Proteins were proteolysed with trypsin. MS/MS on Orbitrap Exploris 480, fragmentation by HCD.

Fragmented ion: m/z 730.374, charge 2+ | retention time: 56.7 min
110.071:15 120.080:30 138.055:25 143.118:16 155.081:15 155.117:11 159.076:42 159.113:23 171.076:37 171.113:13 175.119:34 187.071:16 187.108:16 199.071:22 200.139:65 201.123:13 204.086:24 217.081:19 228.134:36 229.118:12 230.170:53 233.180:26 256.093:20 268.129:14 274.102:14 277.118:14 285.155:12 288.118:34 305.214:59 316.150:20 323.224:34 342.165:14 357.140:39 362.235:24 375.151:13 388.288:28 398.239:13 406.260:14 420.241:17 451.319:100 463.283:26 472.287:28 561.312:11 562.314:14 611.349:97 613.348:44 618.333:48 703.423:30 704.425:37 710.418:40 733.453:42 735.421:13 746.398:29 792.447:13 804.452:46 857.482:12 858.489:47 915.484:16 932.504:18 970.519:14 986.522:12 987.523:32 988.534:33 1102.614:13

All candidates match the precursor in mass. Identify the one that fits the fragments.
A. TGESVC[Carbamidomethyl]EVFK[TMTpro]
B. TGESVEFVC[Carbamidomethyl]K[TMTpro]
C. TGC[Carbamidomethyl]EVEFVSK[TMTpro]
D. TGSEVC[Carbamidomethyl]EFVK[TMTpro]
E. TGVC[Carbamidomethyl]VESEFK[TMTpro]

B, namely TGESVEFVC[Carbamidomethyl]K[TMTpro].

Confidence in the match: secure
Annotation:
451.319 y1
611.349 y2
710.418 y3
857.482 y4
986.522 y5
159.076 b2
288.118 b3
375.151 b4
357.140 b4-H2O
256.093 int(GES-H2O)
274.102 int(GES)
316.150 int(ESV)
120.080 immonium F
305.214 tag ion